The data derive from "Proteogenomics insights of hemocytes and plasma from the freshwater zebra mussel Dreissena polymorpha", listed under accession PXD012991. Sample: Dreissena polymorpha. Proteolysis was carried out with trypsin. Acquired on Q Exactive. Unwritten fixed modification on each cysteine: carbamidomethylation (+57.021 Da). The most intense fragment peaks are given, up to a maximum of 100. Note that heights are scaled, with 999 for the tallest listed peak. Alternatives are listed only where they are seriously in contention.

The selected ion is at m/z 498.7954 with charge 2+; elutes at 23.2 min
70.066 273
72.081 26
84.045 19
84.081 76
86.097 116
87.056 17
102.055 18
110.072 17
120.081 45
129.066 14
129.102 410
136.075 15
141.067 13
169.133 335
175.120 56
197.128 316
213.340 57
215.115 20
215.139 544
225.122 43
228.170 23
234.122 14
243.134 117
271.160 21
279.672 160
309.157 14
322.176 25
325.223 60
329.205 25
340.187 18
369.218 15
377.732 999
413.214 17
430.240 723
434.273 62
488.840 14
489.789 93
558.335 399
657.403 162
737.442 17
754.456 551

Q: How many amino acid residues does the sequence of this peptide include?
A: 9 amino acid residues.

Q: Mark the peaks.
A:
imm(P) 70.066
imm(V) 72.081
imm(E-H2O) 84.045
imm(K-NH3) 84.081
imm(L/I) 86.097
a(1) 102.055
internal PV-CO 169.133
y(1) 175.120
internal PV 197.128
y(2)-NH3 215.115
a(2) 215.139
b(2)-H2O 225.122
internal VK 228.170
b(2) 243.134
y(5)-NH3(2+) 271.160
y(5)(2+) 279.672
b(3)-H2O 322.176
internal PVK 325.223
y(6)(2+) 329.205
b(3) 340.187
y(7)-NH3(2+) 369.218
y(7)(2+) 377.732
y(4)-NH3 413.214
y(4) 430.240
y(8)(2+) 434.273
prec-H2O(2+) 489.789
y(5) 558.335
y(6) 657.403
y(7) 754.456

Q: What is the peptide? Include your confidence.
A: ELPVKPTGR (confidence 0.99)